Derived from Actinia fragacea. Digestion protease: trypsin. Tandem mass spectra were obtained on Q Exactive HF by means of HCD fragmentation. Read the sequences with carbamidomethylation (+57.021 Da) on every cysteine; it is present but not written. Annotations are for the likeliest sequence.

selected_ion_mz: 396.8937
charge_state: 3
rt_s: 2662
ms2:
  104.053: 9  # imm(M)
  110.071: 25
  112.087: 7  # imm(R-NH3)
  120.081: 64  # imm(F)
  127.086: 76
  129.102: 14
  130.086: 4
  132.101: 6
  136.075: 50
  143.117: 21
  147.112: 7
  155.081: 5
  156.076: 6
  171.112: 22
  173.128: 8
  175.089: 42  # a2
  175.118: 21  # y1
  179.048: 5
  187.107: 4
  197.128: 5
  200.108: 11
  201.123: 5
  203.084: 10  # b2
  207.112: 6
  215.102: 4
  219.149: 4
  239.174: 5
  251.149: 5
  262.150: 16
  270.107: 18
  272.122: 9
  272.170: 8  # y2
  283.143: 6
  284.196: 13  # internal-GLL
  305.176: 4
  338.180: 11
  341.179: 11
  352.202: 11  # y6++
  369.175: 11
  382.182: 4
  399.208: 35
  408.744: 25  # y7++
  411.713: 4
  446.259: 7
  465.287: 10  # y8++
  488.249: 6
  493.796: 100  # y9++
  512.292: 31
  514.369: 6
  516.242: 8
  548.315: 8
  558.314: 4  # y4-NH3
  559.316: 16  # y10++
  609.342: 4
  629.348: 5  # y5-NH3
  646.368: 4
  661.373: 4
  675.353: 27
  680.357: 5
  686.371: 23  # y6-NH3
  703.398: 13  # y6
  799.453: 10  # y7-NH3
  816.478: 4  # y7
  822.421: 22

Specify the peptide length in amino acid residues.
Number of residues: 11.

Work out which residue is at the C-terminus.
Arginine [R].

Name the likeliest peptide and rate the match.
AMGLLGAFRPR (prob. 99%)

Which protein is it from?
Uncharacterized protein LOC116299336 (LOC116299336, A0A6P8I9C2, Actinia tenebrosa), residues 633 to 643 (other genes whose proteins hold it: 1).

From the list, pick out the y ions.
y1, y2, y6, y7, y8, y9 and y10.

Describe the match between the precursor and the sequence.
The expected m/z is 396.8939, making the error -0.4 ppm.